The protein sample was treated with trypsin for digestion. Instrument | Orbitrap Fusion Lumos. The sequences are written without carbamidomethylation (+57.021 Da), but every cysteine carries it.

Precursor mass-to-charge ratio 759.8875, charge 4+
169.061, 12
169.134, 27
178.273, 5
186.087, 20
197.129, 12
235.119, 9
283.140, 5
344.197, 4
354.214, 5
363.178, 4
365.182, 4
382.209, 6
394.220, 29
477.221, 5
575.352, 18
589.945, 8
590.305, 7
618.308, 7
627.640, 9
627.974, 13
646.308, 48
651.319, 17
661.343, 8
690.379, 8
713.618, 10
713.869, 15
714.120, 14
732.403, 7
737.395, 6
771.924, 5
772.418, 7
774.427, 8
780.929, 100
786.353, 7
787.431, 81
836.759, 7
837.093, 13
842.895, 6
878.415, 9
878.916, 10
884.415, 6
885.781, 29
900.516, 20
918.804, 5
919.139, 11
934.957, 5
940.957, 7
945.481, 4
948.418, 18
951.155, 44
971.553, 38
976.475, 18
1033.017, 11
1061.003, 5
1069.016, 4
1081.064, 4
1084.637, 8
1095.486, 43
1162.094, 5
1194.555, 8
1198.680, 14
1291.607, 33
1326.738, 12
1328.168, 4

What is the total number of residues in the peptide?
The peptide has 27 residues.

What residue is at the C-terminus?
The residue is arginine (R).

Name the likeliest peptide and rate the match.
1) ANPVFGQYDVNRDPHQNIALPDSLLSR: 0.99

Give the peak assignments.
| m/z | ion |
|---|---|
| 169.061 | b2-NH3 |
| 169.134 | internal PV-CO |
| 186.087 | b2 |
| 197.129 | internal PV |
| 235.119 | internal PH |
| 283.140 | b3 |
| 344.197 | internal PVF |
| 354.214 | a4 |
| 363.178 | internal PHQ |
| 365.182 | b4-NH3 |
| 382.209 | b4 |
| 394.220 | y7 2+ |
| 477.221 | internal PHQN |
| 575.352 | y5 |
| 590.305 | internal PHQNI |
| 661.343 | internal PHQNIA |
| 690.379 | y6 |
| 713.618 | y25 4+ |
| 713.869 | y25 4+ 13C |
| 714.120 | y25 4+ 13C2 |
| 732.403 | y13 2+ |
| 771.924 | y14-H2O 2+ |
| 772.418 | y14-NH3 2+ |
| 780.929 | y14 2+ |
| 787.431 | y7 |
| 836.759 | y22 3+ |
| 837.093 | y22 3+ 13C |
| 885.781 | y23 3+ |
| 900.516 | y8 |
| 918.804 | y24 3+ |
| 919.139 | y24 3+ 13C |
| 951.155 | y25 3+ |
| 971.553 | y9 |
| 1069.016 | b19 2+ |
| 1084.637 | y10 |
| 1162.094 | y20 2+ |
| 1198.680 | y11 |
| 1326.738 | y12 |
| 1328.168 | y23 2+ |